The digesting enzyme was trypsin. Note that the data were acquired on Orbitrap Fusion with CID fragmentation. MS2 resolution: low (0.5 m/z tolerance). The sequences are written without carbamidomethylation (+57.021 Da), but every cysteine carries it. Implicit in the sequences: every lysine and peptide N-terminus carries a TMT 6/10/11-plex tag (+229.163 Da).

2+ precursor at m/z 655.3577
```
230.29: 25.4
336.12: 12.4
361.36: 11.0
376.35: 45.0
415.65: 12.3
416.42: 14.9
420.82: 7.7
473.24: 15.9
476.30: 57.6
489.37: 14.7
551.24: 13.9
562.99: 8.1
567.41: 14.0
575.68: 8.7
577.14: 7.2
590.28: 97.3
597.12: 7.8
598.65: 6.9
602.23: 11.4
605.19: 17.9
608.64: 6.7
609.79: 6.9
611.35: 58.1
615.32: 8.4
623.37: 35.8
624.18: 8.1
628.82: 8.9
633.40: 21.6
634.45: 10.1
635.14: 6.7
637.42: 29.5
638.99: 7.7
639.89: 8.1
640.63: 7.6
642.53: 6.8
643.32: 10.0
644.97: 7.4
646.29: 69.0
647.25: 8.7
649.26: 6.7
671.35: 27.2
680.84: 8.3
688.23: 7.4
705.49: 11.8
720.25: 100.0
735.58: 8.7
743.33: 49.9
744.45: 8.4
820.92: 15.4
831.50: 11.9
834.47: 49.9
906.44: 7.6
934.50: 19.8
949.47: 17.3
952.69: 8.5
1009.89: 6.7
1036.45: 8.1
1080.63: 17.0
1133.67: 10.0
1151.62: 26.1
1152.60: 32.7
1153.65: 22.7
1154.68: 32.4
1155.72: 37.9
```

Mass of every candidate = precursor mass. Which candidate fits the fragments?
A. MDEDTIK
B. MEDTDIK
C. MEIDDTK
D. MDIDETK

Best fit: A

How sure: almost certain
Matched peaks: 376.35 -> y1, 489.37 -> y2, 590.28 -> y3, 705.49 -> y4, 834.47 -> y5, 949.47 -> y6, 361.36 -> b1, 476.30 -> b2, 605.19 -> b3, 720.25 -> b4, 934.50 -> b6, 688.23 -> y4-17, 577.14 -> a3, 906.44 -> a6, 646.29 -> precursor-18^2+